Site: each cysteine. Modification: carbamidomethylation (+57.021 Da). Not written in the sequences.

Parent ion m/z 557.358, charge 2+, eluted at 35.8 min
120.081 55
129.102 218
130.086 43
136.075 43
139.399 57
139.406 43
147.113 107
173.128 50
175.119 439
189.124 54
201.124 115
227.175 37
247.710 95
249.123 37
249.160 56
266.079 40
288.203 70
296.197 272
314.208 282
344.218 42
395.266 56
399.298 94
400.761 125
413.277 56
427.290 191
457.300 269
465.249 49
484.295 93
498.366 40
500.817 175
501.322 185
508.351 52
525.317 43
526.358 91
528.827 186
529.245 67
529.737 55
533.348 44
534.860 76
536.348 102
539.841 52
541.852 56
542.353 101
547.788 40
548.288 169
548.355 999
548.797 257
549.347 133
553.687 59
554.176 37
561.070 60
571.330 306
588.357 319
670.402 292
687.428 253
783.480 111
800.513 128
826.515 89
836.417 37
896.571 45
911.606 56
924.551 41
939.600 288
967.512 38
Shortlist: {"LSLLVSGRIR": 0.99}
Theoretical neutral mass: 1112.7030 Da; Explained intensity: 65%; Neutral mass: 1112.701 Da
Fragment annotation:
a2	173.128
y1	175.119
b2	201.124
int LL	227.175
y2	288.203
b3-H2O	296.197
b3	314.208
y6(2+)	344.218
a4	399.298
y7(2+)	400.761
int SLLV	413.277
b4	427.290
y8(2+)	457.300
y4-NH3	484.295
a5	498.366
y9(2+)	500.817
y4	501.322
b5-H2O	508.351
b5	526.358
precursor-H2O(2+)	548.355
y5-NH3	571.330
y5	588.357
y6	687.428
y7-NH3	783.480
y7	800.513
b8	826.515
y8-NH3	896.571
a9	911.606
b9	939.600

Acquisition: The sample: run type: standard. MS2 fragmentation method: HCD. Origin: chemical peptide synthesis.